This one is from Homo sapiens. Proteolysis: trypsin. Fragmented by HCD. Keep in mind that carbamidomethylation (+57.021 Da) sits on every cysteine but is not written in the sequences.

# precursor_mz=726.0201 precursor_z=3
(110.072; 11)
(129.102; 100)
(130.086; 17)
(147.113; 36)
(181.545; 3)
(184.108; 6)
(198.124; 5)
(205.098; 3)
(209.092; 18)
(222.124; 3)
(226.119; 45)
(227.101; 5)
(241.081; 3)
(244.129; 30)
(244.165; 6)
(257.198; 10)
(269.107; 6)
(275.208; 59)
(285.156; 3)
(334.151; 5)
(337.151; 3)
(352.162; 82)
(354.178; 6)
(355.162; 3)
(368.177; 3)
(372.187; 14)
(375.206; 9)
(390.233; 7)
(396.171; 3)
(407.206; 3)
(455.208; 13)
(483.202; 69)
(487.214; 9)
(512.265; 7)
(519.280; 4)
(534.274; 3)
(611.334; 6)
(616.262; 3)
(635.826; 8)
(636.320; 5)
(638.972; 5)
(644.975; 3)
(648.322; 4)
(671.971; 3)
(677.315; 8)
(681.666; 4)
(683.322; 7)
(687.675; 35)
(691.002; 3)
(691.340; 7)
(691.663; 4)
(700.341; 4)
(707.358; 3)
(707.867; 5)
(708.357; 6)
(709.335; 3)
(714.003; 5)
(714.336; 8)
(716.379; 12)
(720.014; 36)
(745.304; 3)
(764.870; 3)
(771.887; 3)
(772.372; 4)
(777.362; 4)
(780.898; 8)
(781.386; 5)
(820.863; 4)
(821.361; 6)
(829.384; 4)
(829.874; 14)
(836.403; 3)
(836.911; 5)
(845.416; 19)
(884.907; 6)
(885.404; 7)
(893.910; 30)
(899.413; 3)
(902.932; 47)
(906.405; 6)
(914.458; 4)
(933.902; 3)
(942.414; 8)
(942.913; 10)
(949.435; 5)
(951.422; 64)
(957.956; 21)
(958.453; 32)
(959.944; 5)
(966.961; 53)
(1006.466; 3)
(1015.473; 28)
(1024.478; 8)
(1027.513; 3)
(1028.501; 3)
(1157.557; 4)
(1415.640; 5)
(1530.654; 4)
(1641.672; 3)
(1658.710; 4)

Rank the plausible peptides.
DKQDEEQRLKEEEEDKK
Probability correct: 0.99
Could also be: none

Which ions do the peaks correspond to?
129.102 [y1-H2O], 951.422 [b15^2], 275.208 [y2], 966.961 [y15^2], 902.932 [y14^2], 226.119 [b2-H2O], 147.113 [y1], 720.014 [prec-H2O^3], 687.675 [y16^3], 958.453 [y15-NH3^2], 244.129 [b2], 893.910 [b14^2], 1015.473 [b16^2], 957.956 [y15-H2O^2], 845.416 [y13^2], 130.086 [y1-NH3], 372.187 [b3], 716.379 [y11^2], 942.913 [b15-NH3^2], 257.198 [y2-H2O], 487.214 [b4], 942.414 [b15-H2O^2], 780.898 [y12^2], 635.826 [b10^2], 885.404 [b14-NH3^2], 691.340 [b11-H2O^2], 390.233 [y3], 354.178 [b3-H2O], 884.907 [b14-H2O^2], 906.405 [y7], 227.101 [b2-NH3], 707.867 [y11-NH3^2], 836.911 [y13-NH3^2], 829.384 [b13^2], 700.341 [b11^2], 648.322 [y5], 519.280 [y4], 777.362 [y6], 355.162 [b3-NH3], 1006.466 [b16-H2O^2], 644.975 [y15^3], 616.262 [b5], 764.870 [b12^2], 745.304 [b6], 836.403 [y13-H2O^2], 771.887 [y12-H2O^2]